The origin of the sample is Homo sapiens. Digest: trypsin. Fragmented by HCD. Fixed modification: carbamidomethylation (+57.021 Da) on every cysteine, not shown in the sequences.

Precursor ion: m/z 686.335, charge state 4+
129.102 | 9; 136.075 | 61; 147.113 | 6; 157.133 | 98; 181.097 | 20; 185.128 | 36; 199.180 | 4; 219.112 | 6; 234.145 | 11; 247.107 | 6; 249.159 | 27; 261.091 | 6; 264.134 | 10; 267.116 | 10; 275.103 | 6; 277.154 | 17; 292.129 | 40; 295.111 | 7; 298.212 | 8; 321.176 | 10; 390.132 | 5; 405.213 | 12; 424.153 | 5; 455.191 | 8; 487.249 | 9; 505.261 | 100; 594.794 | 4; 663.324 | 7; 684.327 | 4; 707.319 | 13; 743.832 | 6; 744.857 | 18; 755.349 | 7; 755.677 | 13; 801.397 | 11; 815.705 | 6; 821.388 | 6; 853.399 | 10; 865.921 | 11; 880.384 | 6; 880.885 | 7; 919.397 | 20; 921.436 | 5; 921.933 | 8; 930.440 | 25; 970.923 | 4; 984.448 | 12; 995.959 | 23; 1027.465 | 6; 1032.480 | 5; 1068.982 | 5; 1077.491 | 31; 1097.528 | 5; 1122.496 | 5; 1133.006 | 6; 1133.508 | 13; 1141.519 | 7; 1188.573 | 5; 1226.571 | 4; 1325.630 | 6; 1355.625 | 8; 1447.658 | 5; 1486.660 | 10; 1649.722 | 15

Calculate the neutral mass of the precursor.
With 1.00728 as the proton mass, (m/z − 1.00728) × 4 = 2741.311 Da.

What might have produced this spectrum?
  AIIYQYMEEIYHRIPDSDPSSSK (almost certain, 99%)

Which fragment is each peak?
y(1) at 147.113 | y(2) at 234.145 | y(3) at 321.176 | y(5) at 505.261 | y(7) at 707.319 | y(9) at 919.397 | y(10) at 1032.480 | y(11) at 1188.573 | y(11) 2+ at 594.794 | y(12) at 1325.630 | y(12) 2+ at 663.324 | y(13) 2+ at 744.857 | y(14) 2+ at 801.397 | y(15) 2+ at 865.921 | y(16) 2+ at 930.440 | y(17) 2+ at 995.959 | y(18) 2+ at 1077.491 | y(20) 3+ at 815.705 | y(21) 3+ at 853.399 | b(2) at 185.128 | b(3) at 298.212 | b(9) at 1141.519 | y(1)-H2O at 129.102 | y(5)-H2O at 487.249 | y(16)-H2O 2+ at 921.436 | y(16)-NH3 2+ at 921.933 | y(18)-NH3 2+ at 1068.982 | y(19)-NH3 2+ at 1133.006 | a(2) at 157.133 | internal IY-CO at 249.159 | internal ME at 261.091 | internal YQ-CO at 264.134 | internal YM-CO at 267.116 | internal IY at 277.154 | internal YQ at 292.129 | internal YM at 295.111 | internal MEE at 390.132 | internal IYQ at 405.213 | internal YME at 424.153 | internal YQY at 455.191 | imm(Y) at 136.075 | y(19)-NH3 2+ isotope at 1133.508

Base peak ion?
The ion observed at m/z 505.261 is y(5). It represents the last 5 residues (PSSSK), charge 1+.

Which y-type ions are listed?
y1, y2, y3, y5, y7, y9, y10, y11, y12, y13, y14, y15, y16, y17, y18, y20 and y21.